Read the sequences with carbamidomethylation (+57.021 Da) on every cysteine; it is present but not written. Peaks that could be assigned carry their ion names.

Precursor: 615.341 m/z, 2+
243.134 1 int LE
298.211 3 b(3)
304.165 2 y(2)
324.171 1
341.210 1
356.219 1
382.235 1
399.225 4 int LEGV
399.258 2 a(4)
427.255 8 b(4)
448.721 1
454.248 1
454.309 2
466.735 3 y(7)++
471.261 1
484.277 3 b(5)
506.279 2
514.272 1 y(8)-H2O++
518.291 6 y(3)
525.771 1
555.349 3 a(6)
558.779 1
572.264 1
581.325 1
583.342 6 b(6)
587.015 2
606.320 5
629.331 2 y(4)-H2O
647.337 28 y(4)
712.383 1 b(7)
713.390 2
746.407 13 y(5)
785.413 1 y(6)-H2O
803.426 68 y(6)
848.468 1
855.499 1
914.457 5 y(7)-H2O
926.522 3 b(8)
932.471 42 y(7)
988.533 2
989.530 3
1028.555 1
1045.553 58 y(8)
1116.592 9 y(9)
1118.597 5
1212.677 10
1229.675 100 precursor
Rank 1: LALEGVEK[+86.0368]ER (fairly confident)
Modifications: hydroxyisobutyrylation on K8; Elemental formula: C53H92N14O19; Theoretical neutral mass: 1228.6663 Da; From protein: Microtubule-associated protein RP/EB family member 2 (Mapre2, Q8R001); Protein's organism: Mus musculus

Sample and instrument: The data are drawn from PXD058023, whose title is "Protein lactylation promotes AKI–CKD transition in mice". Sample organism: Mus musculus. The proteins had been digested by trypsin. The experiment used timsTOF Pro as its mass spectrometer. Note that fragments of known charge are reported as if singly charged.